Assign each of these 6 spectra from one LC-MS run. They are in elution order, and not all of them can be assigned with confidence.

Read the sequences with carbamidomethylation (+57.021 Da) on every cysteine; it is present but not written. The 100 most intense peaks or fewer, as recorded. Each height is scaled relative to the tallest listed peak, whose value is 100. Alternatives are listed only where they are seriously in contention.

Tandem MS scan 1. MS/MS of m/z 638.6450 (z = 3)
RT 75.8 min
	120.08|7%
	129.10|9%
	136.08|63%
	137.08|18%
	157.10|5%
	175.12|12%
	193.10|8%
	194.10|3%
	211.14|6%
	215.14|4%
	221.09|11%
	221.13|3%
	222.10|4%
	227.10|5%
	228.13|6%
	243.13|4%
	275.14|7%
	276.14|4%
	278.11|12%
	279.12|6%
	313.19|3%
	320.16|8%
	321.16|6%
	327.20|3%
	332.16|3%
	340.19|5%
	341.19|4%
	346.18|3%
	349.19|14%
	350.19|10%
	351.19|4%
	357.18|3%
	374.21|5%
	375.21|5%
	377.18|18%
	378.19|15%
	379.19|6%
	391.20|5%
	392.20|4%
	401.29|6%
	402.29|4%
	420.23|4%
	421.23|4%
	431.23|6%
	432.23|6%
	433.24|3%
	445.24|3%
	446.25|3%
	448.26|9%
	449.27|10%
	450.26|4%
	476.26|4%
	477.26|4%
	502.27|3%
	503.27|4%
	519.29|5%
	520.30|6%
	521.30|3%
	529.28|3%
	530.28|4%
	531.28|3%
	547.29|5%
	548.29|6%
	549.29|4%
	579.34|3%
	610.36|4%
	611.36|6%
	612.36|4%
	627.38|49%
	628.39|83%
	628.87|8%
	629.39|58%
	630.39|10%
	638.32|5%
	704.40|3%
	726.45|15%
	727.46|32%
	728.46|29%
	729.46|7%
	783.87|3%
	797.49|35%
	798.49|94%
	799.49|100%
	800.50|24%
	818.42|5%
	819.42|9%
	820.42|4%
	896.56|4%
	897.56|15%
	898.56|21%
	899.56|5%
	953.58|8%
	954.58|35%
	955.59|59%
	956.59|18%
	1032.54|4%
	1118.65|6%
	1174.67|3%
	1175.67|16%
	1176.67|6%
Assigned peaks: 120.08 -> immonium F, 129.10 -> y1-H2O, 221.13 -> a2, 783.87 -> y14^2
Top candidate: FTVGITDDVTHTSLEIK and a calcium ion in place of two protons (+37.947 Da), position not fixed by the fragments
Match probability: 0.40

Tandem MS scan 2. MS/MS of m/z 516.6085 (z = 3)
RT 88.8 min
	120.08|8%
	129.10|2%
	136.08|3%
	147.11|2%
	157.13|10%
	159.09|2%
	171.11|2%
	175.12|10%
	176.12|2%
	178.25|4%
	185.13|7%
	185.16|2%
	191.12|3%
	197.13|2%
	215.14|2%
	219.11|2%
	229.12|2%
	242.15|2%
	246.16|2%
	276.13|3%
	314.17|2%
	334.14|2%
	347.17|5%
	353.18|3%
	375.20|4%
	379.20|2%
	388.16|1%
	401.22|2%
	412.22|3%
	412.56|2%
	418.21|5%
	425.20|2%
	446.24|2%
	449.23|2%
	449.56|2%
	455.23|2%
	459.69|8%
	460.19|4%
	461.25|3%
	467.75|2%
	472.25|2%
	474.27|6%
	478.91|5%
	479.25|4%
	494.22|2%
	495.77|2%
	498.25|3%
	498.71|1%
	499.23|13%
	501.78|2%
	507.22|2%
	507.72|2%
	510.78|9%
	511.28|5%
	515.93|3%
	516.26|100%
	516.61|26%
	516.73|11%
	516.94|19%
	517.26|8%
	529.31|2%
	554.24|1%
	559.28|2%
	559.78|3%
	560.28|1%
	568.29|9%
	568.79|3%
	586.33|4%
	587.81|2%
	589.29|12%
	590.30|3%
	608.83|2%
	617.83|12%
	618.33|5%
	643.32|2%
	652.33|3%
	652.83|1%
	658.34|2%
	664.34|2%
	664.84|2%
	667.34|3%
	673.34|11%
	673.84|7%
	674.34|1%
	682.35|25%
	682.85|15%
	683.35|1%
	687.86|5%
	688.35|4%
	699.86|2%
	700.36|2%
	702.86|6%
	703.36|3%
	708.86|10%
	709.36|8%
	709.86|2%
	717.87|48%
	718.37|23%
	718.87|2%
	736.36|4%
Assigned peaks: no assignments
Top candidate: unidentified

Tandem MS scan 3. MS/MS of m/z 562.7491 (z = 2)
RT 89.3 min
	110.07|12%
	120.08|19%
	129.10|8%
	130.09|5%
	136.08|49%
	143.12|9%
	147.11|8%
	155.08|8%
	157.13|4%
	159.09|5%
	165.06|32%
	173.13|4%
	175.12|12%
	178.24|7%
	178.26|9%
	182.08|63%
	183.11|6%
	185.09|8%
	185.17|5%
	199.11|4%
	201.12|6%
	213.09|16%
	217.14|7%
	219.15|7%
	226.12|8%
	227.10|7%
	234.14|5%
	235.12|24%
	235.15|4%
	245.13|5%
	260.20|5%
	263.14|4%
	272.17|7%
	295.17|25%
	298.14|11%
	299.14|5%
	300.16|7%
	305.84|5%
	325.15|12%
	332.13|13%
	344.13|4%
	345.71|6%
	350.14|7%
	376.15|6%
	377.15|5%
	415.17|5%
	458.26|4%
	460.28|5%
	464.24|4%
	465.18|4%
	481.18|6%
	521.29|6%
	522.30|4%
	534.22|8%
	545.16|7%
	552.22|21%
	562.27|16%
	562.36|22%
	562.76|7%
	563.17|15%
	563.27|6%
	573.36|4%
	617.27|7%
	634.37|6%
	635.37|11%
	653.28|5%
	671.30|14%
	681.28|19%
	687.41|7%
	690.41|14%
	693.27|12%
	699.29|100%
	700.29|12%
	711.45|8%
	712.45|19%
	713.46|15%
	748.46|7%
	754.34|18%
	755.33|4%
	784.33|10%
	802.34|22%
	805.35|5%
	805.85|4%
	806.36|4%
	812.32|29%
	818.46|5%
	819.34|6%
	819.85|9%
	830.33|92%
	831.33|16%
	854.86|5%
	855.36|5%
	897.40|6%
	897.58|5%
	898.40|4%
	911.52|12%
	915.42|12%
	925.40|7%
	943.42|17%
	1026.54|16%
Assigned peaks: 110.07 -> immonium H, 120.08 -> immonium F, 136.08 -> immonium Y, 182.08 -> y1, 185.09 -> internal PD-CO, 213.09 -> internal PD, 217.14 -> internal ML-CO, 235.12 -> b2, 245.13 -> internal ML, 295.17 -> y2, 332.13 -> b3-H2O, 344.13 -> internal PDM, 415.17 -> internal PDMA, 465.18 -> internal DMAF, 481.18 -> b4, 552.22 -> b5, 671.30 -> a6, 681.28 -> b6-H2O, 693.27 -> internal PDMAFM, 699.29 -> b6, 700.29 -> b6 13C, 802.34 -> a7, 812.32 -> b7-H2O, 830.33 -> b7, 831.33 -> b7 13C, 915.42 -> a8, 925.40 -> b8-H2O, 943.42 -> b8
Top candidate: HPDMAFMLY
Match probability: 0.99
Chemical formula: C52H73N11O13S2 | Theoretical neutral mass: 1123.4831 Da | Peptide ends: one end was not made by the enzyme

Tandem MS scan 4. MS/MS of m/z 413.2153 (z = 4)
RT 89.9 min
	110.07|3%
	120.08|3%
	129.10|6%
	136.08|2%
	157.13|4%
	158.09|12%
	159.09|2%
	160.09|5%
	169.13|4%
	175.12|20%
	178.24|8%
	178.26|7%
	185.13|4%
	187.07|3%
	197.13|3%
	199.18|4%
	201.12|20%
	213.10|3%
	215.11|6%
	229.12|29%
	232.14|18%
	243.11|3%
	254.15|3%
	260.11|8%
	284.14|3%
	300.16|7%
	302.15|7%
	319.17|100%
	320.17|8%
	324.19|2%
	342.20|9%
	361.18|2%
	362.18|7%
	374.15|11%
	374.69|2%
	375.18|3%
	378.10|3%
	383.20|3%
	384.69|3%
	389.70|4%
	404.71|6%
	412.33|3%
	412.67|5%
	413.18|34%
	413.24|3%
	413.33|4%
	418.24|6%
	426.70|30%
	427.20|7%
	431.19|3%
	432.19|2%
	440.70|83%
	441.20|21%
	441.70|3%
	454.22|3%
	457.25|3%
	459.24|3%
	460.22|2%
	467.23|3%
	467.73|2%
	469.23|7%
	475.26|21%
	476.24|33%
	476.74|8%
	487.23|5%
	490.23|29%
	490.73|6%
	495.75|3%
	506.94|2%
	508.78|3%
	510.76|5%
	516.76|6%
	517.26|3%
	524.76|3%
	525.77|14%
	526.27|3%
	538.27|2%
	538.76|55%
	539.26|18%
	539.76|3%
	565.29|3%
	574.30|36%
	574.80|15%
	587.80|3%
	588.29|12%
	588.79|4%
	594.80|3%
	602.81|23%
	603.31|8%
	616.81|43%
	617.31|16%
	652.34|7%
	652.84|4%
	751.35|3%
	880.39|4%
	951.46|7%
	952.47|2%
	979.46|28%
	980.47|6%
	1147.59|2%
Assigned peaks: 158.09 -> y1-NH3, 160.09 -> y3^2, 175.12 -> y1, 215.11 -> y2-NH3, 232.14 -> y2, 254.15 -> internal PVG, 260.11 -> b2, 302.15 -> y3-NH3, 319.17 -> y3, 320.17 -> y3 13C, 374.15 -> b3, 418.24 -> y4, 457.25 -> y5-H2O, 459.24 -> a4, 460.22 -> y9-H2O^2, 469.23 -> y9^2, 475.26 -> y5, 487.23 -> b4, 516.76 -> y10-H2O^2, 517.26 -> y10-H2O^2 13C, 525.77 -> y10^2, 526.27 -> y10^2 13C, 880.39 -> b7, 951.46 -> a8, 952.47 -> a8 13C, 979.46 -> b8, 980.47 -> b8 13C
Top candidate: MQNILLEVPVGVSGR, carrying a calcium ion in place of two protons (+37.947 Da) at an undetermined site
Match probability: 0.90
Source protein: Phosphate propanoyltransferase (Moth_1181, Q2RJ94)

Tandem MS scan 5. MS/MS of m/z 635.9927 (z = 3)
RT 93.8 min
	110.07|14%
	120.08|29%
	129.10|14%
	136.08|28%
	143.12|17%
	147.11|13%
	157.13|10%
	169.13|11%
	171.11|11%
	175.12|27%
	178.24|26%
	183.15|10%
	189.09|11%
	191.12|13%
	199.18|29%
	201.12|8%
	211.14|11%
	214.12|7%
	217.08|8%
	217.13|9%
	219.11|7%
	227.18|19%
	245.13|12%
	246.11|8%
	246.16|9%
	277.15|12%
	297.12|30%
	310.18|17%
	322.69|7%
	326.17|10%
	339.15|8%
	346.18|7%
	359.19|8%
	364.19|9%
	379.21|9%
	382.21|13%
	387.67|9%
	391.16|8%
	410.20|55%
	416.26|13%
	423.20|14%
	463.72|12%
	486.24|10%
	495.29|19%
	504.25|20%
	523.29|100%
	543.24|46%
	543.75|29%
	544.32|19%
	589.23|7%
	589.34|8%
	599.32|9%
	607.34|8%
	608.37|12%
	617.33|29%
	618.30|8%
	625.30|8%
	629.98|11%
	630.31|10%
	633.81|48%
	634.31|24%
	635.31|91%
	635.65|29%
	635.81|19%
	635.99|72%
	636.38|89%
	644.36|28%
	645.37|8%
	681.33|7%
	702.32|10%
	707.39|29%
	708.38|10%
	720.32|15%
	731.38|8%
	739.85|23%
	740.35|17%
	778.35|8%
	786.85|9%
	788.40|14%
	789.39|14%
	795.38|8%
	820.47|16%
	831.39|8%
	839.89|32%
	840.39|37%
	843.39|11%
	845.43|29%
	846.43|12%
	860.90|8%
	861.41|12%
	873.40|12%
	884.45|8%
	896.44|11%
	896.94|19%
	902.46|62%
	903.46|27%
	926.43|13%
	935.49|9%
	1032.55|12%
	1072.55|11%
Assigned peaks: 120.08 -> immonium F, 129.10 -> y1-H2O, 147.11 -> y1, 189.09 -> a2, 201.12 -> y2-NH3, 217.08 -> b2, 246.11 -> a3, 322.69 -> y6^2, 589.23 -> b6-H2O, 629.98 -> parent-NH3^3, 644.36 -> y6, 645.37 -> y6 13C, 702.32 -> b7-H2O, 720.32 -> b7, 845.43 -> y9, 846.43 -> y9 13C, 884.45 -> y10-H2O, 902.46 -> y10, 903.46 -> y10 13C, 1072.55 -> y12
Top candidate: SEGADFIIGIGGGSPLDTAK as its M+1 isotope
Match probability: 0.99
Chemical formula: C83H133N21O30 | Theoretical neutral mass: 1903.9527 Da

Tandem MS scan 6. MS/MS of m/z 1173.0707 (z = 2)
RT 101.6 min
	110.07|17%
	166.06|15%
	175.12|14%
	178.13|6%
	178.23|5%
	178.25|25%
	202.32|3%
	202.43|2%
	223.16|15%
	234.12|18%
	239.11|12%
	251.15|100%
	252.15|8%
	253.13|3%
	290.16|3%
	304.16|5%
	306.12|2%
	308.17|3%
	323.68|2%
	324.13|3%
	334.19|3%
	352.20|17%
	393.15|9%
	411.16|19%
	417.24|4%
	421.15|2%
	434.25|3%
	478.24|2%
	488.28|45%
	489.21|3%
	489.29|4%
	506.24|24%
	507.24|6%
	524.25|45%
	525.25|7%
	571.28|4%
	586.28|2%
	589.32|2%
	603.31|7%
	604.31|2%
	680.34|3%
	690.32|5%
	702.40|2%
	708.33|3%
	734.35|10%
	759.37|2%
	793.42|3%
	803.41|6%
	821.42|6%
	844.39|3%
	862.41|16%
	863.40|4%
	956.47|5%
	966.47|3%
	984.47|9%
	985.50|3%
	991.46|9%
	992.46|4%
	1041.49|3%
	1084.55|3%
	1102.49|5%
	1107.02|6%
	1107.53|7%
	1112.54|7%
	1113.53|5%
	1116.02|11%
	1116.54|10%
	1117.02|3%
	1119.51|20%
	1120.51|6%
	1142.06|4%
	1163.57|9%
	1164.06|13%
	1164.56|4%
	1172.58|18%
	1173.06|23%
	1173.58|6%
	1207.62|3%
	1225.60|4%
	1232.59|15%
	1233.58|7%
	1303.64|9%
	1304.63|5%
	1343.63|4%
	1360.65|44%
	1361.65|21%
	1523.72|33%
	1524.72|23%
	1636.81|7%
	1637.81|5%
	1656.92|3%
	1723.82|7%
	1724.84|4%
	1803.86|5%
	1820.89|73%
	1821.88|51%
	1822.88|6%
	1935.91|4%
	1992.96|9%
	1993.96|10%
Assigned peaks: 110.07 -> immonium H, 175.12 -> y1, 223.16 -> a2, 239.11 -> internal HT, 251.15 -> b2, 252.15 -> b2 13C, 304.16 -> y2, 334.19 -> b3-H2O, 352.20 -> b3, 411.16 -> internal HTGD, 417.24 -> y3, 488.28 -> y4, 489.29 -> y4 13C, 506.24 -> b5-H2O, 507.24 -> b5-H2O 13C, 524.25 -> b5, 525.25 -> b5 13C, 586.28 -> y5-NH3, 603.31 -> y5, 604.31 -> y5 13C, 680.34 -> a7, 690.32 -> b7-H2O, 708.33 -> b7, 734.35 -> y6, 793.42 -> a8, 803.41 -> b8-H2O, 821.42 -> b8, 844.39 -> y7-H2O, 862.41 -> y7, 966.47 -> b9-H2O, 984.47 -> b9, 991.46 -> y8, 992.46 -> y8 13C, 1041.49 -> b10, 1084.55 -> a11, 1102.49 -> y9-NH3, 1107.02 -> y20-H2O^2, 1107.53 -> y20-H2O^2 13C, 1112.54 -> b11, 1113.53 -> b11 13C, 1116.02 -> y20^2, 1119.51 -> y9, 1120.51 -> y9 13C, 1163.57 -> parent-H2O^2, 1164.06 -> parent-NH3^2, 1164.56 -> parent-NH3^2 13C, 1207.62 -> b12-H2O, 1225.60 -> b12, 1232.59 -> y10, 1303.64 -> y11, 1304.63 -> y11 13C, 1343.63 -> y12-NH3, 1360.65 -> y12, 1361.65 -> y12 13C, 1523.72 -> y13, 1524.72 -> y13 13C, 1636.81 -> y14, 1637.81 -> y14 13C, 1723.82 -> y15, 1724.84 -> y15 13C, 1803.86 -> y16-NH3, 1820.89 -> y16, 1935.91 -> y17, 1992.96 -> y18, 1993.96 -> y18 13C
Top candidate: LHTGDPSLYGAIQEQMDALER as its M+1 isotope
Match probability: 0.99
Chemical formula: C100H158N28O35S | Theoretical neutral mass: 2343.1165 Da

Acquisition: The sample derives from Moorella thermoacetica ATCC 39073. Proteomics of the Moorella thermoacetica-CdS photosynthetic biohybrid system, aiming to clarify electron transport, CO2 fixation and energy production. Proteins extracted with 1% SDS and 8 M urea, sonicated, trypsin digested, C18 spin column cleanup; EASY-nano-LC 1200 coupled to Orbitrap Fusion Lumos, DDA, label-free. The sample: strain: ATCC 39073. Digestion protease: trypsin. Which instrument and fragmentation? Orbitrap Fusion Lumos and HCD.